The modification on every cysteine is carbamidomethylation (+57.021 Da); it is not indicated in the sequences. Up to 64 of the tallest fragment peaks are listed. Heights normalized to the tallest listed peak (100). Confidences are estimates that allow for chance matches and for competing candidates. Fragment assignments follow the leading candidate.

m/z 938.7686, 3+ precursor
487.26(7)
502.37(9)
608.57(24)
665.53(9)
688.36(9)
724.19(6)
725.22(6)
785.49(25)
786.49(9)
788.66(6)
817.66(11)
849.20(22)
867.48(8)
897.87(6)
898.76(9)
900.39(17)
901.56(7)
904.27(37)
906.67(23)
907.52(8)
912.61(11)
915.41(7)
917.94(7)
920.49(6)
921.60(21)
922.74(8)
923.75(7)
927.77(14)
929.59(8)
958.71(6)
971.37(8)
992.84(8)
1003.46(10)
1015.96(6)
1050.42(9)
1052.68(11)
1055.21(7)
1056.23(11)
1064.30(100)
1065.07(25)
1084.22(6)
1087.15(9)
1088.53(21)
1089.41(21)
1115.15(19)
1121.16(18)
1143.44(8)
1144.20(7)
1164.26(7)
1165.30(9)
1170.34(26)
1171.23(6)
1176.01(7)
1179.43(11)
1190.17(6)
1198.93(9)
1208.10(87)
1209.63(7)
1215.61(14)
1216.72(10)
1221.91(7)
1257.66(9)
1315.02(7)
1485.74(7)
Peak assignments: 502.37 [y4]; 785.49 [y7 +PSV]; 900.39 [y8 +D]; 1215.61 [y11 +PFA]; 665.53 [y12(2+) +N]; 906.67 [y17(2+)]; 1121.16 [y21(2+)]; 487.26 [b4]; 1003.46 [b9]; 1485.74 [b14]; 915.41 [b8-NH3]; 608.57 [y11(2+) or b11(2+)]; 688.36 [y6 or b6]; 849.20 [y16(2+) or b16(2+)]; 1064.30 [y20(2+) or b20(2+)]; 786.49 [y7+i]; 901.56 [y8+i]; 1216.72 [y11+i]
Hits:
#1 [Acetyl]-SEIDSNPFADPQAANPFADPSVQQAR (firm)
Modifications: acetylation on the N-terminus
Explained intensity: 37%
Measured neutral mass: 2813.284 Da
Order not fixed by the main ion series: S1-D4, N6-A9, D10-A14, P16-A18, P20-V22, Q23-R26

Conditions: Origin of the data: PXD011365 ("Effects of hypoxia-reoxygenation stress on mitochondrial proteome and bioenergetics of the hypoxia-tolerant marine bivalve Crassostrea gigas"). Taxonomy: Magallana gigas. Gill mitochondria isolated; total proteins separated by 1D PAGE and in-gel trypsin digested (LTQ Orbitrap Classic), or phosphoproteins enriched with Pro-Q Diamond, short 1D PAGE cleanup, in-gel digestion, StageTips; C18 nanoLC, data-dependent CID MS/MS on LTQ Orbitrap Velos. Sample details: material: gill mitochondria; extract: phosphoprotein-enriched mitochondrial proteins. Proteins were subjected to digestion with trypsin. Dissociation method: CID. MS2 resolution: low (0.5 m/z tolerance).